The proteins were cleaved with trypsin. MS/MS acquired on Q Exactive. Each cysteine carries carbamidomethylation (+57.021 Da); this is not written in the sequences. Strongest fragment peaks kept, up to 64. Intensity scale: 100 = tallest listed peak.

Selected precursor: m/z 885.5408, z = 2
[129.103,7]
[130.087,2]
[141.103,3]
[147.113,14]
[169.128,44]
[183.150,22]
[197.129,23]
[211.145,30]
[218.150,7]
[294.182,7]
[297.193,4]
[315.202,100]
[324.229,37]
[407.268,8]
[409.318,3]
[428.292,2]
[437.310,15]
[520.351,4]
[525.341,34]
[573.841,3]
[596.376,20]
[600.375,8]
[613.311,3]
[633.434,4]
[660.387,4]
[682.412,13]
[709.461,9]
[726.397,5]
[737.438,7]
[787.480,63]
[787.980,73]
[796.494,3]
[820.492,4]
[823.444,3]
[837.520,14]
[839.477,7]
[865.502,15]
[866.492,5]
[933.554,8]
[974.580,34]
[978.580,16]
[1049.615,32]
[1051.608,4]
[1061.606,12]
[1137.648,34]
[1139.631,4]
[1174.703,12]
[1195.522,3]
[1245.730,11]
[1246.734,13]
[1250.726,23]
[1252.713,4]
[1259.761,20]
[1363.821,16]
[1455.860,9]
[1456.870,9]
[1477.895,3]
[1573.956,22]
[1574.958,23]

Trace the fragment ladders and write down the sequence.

Converting the precursor at m/z 885.5408 (2+) to neutral mass gives 1769.067 Da.

y ions, from the C-terminus, starting at water plus a proton (19.018):
y1 147.113: +128.095 = K
y2 218.150: +71.037 = A
y3 315.202: +97.052 = P
y4 428.292: +113.090 = L/I
y5 525.341: +97.049 = P
y6 596.376: +71.035 = A
y7 709.461: +113.085 = L/I
y8 837.520: +128.059 = Q
y9 974.580: +137.060 = H
y10 1137.648: +163.068 = Y
y11 1250.726: +113.078 = L/I
y12 1363.821: +113.095 = L/I
y14 1573.956: +210.135 = possibly L/I + P
Delta (MH+ - last y): 196.12 = possibly P + V

In the b series, reading runs from the N-terminus and begins at a proton (1.007):
b2 197.129: +196.122 = possibly P + V
b3 294.182: +97.053 = P
b4 407.268: +113.086 = L/I
b5 520.351: +113.083 = L/I
b6 633.434: +113.083 = L/I
b7 796.494: +163.060 = Y
b8 933.554: +137.060 = H
b9 1061.606: +128.052 = Q
b10 1174.703: +113.097 = L/I
b11 1245.730: +71.027 = A
b13 1455.860: +210.130 = possibly L/I + P
Difference between MH+ less water and the last b ion: 296.20 = an unread stretch

These singly charged ions give only part of the sequence: <196.122>PLLLYHQLAPLPAK. I and L are not distinguished.

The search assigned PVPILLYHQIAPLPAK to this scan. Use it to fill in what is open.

196.122: PV, 196.121 by calculation
Peptide mass: 1769.060 Da (calculated).

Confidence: very strong
Interpreted peaks: 147.113 -> y1, 218.150 -> y2, 315.202 -> y3, 428.292 -> y4, 525.341 -> y5, 596.376 -> y6, 709.461 -> y7, 837.520 -> y8, 974.580 -> y9, 1137.648 -> y10, 1250.726 -> y11, 1363.821 -> y12, 682.412 -> y12^2+, 1573.956 -> y14, 787.480 -> y14^2+, 197.129 -> b2, 294.182 -> b3, 407.268 -> b4, 520.351 -> b5, 633.434 -> b6, 796.494 -> b7, 933.554 -> b8, 1061.606 -> b9, 1174.703 -> b10, 1245.730 -> b11, 1455.860 -> b13, 129.103 -> y1-H2O, 130.087 -> y1-NH3, 297.193 -> y3-H2O, 820.492 -> y8-NH3, 183.150 -> internal PI-CO, 211.145 -> internal PI, 324.229 -> internal PIL, 437.310 -> internal PILL, 600.375 -> internal PILLY, 737.438 -> internal PILLYH, 787.980 -> y14^2+ isotope, 1246.734 -> b11 isotope, 1456.870 -> b13 isotope, 1574.958 -> y14 isotope